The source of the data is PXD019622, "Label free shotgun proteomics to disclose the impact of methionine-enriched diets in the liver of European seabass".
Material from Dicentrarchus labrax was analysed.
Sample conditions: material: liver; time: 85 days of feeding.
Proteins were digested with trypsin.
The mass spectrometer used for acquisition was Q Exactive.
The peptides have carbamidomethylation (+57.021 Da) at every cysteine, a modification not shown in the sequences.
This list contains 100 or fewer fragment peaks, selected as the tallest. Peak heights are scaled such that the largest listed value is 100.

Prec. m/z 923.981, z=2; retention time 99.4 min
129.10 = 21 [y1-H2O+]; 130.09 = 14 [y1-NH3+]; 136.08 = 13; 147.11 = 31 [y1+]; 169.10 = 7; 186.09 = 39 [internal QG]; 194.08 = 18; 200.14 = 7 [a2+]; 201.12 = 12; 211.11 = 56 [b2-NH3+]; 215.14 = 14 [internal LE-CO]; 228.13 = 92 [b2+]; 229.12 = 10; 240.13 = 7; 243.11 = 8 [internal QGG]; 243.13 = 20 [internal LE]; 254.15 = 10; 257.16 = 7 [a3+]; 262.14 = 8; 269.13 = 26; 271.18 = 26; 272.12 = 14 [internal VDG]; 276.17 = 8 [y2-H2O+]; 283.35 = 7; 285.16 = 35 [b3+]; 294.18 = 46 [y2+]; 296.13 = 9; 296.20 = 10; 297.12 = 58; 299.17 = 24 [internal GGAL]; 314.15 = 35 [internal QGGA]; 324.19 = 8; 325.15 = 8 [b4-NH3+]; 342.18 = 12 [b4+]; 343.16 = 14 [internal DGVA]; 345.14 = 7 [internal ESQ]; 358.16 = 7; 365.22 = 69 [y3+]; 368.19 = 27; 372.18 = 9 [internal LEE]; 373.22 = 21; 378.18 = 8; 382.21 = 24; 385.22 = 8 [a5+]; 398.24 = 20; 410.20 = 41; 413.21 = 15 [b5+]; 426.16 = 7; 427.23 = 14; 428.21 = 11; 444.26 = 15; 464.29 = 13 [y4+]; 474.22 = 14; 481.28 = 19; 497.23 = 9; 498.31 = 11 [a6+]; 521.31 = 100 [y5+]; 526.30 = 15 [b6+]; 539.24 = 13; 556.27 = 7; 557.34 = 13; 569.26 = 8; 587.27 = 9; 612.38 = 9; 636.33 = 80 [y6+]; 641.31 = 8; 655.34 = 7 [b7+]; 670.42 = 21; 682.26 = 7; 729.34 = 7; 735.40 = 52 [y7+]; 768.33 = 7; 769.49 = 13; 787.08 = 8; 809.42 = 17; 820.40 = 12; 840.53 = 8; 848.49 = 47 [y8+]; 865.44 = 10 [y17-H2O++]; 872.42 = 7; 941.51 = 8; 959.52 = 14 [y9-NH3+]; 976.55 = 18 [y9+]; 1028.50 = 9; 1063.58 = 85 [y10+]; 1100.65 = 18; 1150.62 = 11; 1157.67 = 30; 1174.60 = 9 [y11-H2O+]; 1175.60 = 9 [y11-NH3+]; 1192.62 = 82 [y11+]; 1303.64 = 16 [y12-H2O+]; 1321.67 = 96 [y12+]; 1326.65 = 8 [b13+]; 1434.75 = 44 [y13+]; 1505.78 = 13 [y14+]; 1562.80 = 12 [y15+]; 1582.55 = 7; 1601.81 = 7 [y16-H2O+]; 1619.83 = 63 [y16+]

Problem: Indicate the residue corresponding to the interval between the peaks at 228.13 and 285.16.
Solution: For a gap of 57.03, the match is glycine (G), with residue mass 57.02.

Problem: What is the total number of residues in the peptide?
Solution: 18 amino acid residues.

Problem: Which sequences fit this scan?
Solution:
- VQGGALEESQLVDGVAFK (99%)

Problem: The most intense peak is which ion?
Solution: The signal at m/z 521.31 is annotated y5+: the last 5 residues (GVAFK), charge 1+.

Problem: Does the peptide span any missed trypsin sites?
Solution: Missed cleavages: none.